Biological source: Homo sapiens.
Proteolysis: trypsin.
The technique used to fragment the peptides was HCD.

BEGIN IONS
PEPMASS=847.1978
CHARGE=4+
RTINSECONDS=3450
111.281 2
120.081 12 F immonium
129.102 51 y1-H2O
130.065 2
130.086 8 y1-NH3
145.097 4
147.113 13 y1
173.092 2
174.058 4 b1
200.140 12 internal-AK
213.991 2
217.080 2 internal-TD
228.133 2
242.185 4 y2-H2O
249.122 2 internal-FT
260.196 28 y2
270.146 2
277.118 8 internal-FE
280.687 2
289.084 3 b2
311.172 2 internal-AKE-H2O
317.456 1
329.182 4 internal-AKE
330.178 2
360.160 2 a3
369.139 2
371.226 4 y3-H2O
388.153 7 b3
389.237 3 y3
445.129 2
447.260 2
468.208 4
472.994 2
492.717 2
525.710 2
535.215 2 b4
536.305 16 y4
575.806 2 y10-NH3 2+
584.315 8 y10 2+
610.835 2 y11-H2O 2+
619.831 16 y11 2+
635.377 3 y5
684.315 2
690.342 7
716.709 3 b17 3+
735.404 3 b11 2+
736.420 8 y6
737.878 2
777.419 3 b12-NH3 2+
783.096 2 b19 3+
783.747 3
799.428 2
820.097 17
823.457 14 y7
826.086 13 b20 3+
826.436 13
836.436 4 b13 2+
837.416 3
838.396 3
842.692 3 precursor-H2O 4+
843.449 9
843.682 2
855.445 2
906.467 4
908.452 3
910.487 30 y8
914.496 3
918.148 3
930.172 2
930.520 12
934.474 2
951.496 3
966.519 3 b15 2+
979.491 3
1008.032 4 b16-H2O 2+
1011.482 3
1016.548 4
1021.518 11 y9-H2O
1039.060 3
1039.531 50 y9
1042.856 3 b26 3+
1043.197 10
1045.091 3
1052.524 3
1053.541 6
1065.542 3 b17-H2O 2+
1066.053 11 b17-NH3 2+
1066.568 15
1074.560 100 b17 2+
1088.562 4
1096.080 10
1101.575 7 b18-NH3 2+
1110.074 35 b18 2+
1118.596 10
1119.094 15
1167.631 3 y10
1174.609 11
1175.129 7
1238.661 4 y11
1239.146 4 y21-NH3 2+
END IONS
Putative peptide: (+42.01)-MDVFLMIRRHKTTIFTDAKESSTVFELK [99%]
Modifications: acetylation on the N-terminus; Monoisotopic mass: 3384.7574 Da; Protein: Elongin-B (ELOB, Q15370); Order not fixed by the main ion series: L5-K11, I14-F15, T16-D17